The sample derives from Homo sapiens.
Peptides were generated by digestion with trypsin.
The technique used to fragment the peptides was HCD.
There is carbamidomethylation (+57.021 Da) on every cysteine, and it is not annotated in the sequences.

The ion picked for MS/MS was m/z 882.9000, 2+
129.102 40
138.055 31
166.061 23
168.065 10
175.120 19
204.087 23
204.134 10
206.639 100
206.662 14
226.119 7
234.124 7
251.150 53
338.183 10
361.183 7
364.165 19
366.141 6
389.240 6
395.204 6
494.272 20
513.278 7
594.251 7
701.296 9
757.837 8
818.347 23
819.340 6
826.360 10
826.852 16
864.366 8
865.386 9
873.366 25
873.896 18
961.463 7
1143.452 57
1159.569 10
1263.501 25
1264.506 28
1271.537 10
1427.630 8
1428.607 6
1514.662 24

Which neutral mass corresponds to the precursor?
Computed: 1763.785 Da. Method: (m/z − 1.00728) × 2.

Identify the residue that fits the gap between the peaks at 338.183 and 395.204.
Between the peaks lies a gap of 57.021, matching glycine (G), for which the residue mass is 57.021.

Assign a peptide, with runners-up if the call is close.
IHSGVKPYECTECGK (high, 99%)

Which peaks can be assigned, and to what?
y1-H2O at 129.10, y2 at 204.13, b2 at 251.15, b3 at 338.18, y3 at 364.17, b4 at 395.20, b5 at 494.27, y5 at 594.25, y13 2+ at 757.84, y14 2+ at 826.36, parent-H2O 2+ at 873.90, y9 at 1143.45, y10 at 1271.54, y12 at 1427.63, y13 at 1514.66

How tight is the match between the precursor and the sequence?
We calculate m/z 882.9058, so the error is -6.6 ppm.